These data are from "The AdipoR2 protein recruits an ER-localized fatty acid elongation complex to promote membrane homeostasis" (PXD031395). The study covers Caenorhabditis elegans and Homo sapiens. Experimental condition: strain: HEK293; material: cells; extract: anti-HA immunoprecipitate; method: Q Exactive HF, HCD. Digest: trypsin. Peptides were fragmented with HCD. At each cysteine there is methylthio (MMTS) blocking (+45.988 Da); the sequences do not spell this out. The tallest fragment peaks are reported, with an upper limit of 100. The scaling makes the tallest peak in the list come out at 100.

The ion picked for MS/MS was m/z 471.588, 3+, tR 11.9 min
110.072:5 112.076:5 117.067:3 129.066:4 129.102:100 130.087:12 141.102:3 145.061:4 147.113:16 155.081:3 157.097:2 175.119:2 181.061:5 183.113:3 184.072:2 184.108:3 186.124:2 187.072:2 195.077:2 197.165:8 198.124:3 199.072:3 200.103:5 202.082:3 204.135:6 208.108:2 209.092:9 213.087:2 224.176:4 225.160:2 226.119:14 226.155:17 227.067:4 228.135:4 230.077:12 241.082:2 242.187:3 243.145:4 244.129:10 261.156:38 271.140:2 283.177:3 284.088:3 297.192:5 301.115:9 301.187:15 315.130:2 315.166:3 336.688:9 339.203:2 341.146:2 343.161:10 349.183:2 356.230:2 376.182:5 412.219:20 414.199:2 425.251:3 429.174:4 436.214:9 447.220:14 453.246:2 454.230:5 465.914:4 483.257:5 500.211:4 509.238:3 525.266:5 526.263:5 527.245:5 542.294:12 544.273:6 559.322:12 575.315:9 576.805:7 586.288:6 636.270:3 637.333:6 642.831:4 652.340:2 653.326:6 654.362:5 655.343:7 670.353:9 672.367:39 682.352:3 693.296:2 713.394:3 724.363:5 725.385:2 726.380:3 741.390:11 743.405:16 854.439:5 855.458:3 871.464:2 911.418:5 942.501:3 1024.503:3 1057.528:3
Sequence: KLNDAQAPKADNK
Conf.: confident
PTMs: none
Theoretical neutral mass: 1411.7419 Da
Explained intensity: 72%
Cleavages seen: 12 of 12
Source protein: Immunoglobulin G-binding protein A (spa, P38507)
Position in protein: 261-273
Residues the ladder does not order: none
Peak labels: 129.10 = y1-H2O, 130.09 = y1-NH3, 147.11 = y1, 187.07 = internal DA, 200.10 = internal AQ, 202.08 = internal ND-CO, 224.18 = b2-H2O, 225.16 = b2-NH3, 226.16 = internal PK, 228.14 = internal LN, 230.08 = internal ND, 242.19 = b2, 243.15 = y2-H2O, 244.13 = y2-NH3, 261.16 = y2, 271.14 = internal AQA, 297.19 = internal APK, 301.12 = internal NDA, 315.13 = internal DAQ, 315.17 = internal KAD, 336.69 = y6^2, 339.20 = b3-NH3, 343.16 = internal LND, 356.23 = b3, 376.18 = y3, 412.22 = internal PKAD, 414.20 = internal LNDA, 425.25 = internal QAPK, 429.17 = internal NDAQ, 447.22 = y4, 453.25 = b4-H2O, 454.23 = b4-NH3, 465.91 = p-NH3^3, 525.27 = b5-NH3, 526.26 = internal PKADN, 542.29 = b5, 575.32 = y5, 576.81 = b11^2, 586.29 = y11^2, 642.83 = y12^2, 652.34 = b6-H2O, 653.33 = b6-NH3, 654.36 = y6-H2O, 655.34 = y6-NH3, 670.35 = b6, 672.37 = y6, 713.39 = a7, 724.36 = b7-NH3, 726.38 = y7-NH3, 741.39 = b7, 743.41 = y7, 854.44 = y8-NH3, 871.46 = y8, 942.50 = y9, 1057.53 = y10